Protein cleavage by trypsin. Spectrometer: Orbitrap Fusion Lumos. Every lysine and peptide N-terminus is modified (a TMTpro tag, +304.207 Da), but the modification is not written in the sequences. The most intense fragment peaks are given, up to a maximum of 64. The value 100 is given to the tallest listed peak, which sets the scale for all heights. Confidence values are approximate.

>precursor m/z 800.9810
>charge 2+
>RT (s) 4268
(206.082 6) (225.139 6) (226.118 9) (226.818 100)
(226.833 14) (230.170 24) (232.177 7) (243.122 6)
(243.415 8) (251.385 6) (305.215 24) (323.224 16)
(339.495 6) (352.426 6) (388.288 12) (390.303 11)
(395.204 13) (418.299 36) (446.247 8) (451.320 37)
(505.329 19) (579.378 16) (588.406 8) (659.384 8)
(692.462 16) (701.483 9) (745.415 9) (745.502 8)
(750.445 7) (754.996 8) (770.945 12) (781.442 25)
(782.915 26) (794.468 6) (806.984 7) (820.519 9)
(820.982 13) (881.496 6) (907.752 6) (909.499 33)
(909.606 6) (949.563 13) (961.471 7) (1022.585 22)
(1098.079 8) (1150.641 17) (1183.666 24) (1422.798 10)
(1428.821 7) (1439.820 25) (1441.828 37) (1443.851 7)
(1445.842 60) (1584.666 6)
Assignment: LSFEQLQK (confidence 99%)
Modifications: only the fixed ones; Elemental formula: C61[13C]14H123N13[15N]4O20; Precursor error: -0.4 ppm; Intensity explained: 35%; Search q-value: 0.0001; Observed mass: 1599.947 Da; Residues whose order the peaks leave open: none
Labelled peaks: tag ion at 305.215 | a1 at 390.303 | b1 at 418.299 | y1 at 451.320 | b2 at 505.329 | y2 at 579.378 | y3 at 692.462 | b4 at 781.442 | y4 at 820.519 | b5 at 909.499 | y5 at 949.563 | b6 at 1022.585 | b7 at 1150.641 | y7 at 1183.666